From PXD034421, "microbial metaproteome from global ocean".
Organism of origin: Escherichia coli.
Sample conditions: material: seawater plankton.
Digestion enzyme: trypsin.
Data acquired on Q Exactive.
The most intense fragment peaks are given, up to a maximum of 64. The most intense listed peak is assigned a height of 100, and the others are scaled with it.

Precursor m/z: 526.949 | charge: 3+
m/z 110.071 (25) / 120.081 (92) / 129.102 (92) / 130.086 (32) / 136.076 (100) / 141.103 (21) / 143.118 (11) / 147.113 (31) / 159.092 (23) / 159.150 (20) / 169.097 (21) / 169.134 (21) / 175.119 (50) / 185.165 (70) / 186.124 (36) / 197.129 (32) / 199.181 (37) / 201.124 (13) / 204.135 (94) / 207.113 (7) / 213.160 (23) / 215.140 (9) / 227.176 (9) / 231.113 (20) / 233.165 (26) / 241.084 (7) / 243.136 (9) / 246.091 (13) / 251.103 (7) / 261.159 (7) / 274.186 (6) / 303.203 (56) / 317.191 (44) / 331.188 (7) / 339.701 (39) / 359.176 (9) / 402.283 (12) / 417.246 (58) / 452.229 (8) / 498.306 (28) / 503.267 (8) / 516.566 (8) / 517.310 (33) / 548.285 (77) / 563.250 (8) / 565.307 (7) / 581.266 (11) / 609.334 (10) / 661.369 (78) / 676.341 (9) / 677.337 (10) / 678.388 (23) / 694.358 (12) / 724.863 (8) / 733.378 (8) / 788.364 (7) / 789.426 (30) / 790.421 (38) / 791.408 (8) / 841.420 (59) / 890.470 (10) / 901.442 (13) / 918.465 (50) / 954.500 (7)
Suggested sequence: not identified
Measured neutral mass: 1577.825 Da